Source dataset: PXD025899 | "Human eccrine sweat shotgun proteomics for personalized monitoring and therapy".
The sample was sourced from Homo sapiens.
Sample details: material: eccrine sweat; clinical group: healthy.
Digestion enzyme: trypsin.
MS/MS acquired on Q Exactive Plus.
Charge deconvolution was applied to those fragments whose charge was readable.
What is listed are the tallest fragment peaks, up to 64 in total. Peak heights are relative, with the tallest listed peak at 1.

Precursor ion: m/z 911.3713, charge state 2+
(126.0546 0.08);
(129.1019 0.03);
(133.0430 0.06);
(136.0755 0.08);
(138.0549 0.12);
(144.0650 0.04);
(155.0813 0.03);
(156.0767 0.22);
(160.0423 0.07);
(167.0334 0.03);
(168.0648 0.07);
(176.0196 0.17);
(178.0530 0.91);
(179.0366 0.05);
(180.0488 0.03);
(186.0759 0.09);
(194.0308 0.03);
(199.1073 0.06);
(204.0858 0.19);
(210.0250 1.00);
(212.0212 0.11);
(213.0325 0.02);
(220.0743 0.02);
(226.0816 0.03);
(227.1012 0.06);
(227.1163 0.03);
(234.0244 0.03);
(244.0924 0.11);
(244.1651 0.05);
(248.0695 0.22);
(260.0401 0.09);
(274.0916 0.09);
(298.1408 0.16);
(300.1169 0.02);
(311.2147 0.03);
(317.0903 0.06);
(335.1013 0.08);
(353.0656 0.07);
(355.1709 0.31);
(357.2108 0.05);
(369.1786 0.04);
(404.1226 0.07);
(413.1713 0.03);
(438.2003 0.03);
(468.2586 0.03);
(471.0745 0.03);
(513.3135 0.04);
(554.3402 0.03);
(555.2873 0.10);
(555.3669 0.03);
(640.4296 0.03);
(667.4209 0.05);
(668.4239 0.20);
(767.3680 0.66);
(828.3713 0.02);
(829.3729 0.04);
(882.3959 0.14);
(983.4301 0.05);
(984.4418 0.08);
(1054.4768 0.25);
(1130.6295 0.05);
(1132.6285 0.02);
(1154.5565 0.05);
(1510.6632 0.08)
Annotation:
y1 +H: 156.08
y2 +A: 227.12
y4 +GA: 355.17
y5 +I: 468.26
y6 +S: 555.29
y8 +PD: 767.37
y9 +D: 882.40
y10 +T: 983.43
y11 +A: 1054.48
b2 +SC[Carbamidomethyl]: 248.07
b3 +S: 335.10
b3-H2O: 317.09
b4-H2O: 404.12
a2: 220.07
internal PDS: 300.12
immonium C(cam): 133.04
Interpretation: SC[Carbamidomethyl]SSSC[Carbamidomethyl]VATDPDSIGAAH
Match probability: 99%
Chemical formula: C70H112N22O31S2 | Calculated mass: 1820.7305 Da | Mass error: -1.4 ppm | Bond coverage: 11 of 17 | Source protein: Secreted Ly-6/uPAR-related protein 1 (SLURP1, P55000) | Residues: 72-89 | Species: Homo sapiens